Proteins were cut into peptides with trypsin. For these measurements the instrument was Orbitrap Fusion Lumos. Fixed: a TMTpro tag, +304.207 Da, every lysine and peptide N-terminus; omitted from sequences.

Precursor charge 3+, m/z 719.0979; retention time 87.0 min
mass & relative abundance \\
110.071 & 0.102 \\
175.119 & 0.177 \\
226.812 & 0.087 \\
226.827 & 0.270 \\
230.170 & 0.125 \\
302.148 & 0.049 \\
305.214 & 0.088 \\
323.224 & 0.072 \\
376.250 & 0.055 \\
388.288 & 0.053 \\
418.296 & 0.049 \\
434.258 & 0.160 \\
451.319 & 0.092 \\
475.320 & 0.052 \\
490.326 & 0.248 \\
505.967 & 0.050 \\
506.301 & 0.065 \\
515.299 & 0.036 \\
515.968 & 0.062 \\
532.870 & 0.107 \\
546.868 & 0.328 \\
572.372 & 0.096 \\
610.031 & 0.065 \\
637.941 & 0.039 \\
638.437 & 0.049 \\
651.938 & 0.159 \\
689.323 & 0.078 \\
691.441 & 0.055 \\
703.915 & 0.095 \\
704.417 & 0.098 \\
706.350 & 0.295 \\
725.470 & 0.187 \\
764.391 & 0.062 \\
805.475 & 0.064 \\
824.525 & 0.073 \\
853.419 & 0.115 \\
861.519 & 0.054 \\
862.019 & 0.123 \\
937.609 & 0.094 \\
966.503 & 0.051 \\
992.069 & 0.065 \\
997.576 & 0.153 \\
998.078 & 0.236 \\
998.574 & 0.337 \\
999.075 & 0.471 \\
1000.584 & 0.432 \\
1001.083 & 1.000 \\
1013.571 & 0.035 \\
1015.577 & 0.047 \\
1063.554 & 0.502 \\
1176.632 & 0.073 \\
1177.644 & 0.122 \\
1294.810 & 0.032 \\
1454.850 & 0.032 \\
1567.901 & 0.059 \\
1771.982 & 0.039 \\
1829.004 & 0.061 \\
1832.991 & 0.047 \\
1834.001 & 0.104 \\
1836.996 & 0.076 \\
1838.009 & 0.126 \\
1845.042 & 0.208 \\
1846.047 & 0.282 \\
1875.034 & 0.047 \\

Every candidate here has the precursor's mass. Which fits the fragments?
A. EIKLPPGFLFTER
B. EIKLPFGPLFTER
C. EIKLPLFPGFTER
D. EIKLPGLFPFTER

(C)
Matches among the b and y ions: 8 for A, 8 for B, 12 for C and 8 for D.

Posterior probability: 0.99
Peak labels:
1063.554	y9
546.868	b4++
706.350	y6
490.326	b3++
725.470	b7++
175.119	y1
434.258	b1
651.938	b6++
853.419	y7
305.214	whole tag
689.323	y6-NH3
1176.632	y10
861.519	y12++
966.503	y8
302.148	int(FPG)